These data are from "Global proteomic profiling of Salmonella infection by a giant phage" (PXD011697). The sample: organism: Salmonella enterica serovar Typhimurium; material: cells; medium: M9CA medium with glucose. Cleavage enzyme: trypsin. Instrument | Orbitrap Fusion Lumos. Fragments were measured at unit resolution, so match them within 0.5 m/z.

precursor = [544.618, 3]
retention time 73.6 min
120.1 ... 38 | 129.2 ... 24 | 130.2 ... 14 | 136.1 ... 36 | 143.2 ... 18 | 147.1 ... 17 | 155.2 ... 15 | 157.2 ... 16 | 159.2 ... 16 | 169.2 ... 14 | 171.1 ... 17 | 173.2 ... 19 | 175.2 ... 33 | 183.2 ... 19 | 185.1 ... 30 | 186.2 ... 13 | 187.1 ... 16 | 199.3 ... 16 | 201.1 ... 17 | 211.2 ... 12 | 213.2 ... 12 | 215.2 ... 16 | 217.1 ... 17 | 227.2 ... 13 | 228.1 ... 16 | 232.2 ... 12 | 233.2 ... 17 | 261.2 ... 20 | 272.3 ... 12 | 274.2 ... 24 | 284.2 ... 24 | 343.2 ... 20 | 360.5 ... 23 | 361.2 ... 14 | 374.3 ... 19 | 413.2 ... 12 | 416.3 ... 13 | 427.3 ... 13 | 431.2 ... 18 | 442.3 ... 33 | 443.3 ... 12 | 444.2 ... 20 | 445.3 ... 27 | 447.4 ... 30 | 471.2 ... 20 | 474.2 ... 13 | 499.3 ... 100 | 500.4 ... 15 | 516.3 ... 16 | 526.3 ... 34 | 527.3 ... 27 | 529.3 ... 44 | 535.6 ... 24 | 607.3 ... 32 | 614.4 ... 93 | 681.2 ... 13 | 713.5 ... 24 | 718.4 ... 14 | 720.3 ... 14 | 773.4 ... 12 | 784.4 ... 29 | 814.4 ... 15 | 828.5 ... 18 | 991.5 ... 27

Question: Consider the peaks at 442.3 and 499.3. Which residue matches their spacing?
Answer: The gap comes to 57.0. The residue that fits is glycine (G), residue mass 57.0.

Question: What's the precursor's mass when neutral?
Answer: With 1.00728 as the proton mass, (m/z − 1.00728) × 3 = 1630.832 Da.

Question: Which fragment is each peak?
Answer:
mz,ion
175.2,y1 +R
232.2,y2 +G
173.2,y3^2 +I
442.3,y4 +P
499.3,y5 +G
614.4,y6 +D
713.5,y7 +V
784.4,y8 +A
217.1,b2 +TD
444.2,b4 +LN
607.3,b5 +Y
720.3,b6 +L
157.2,y1-H2O
136.1,imm(Y)
443.3,y4 13C
500.4,y5 13C

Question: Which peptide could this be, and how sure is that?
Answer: TDLNYLQAVDGPIGR
Chance of being right: 0.99

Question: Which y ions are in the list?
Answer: y1, y2, y3, y4, y5, y6, y7 and y8.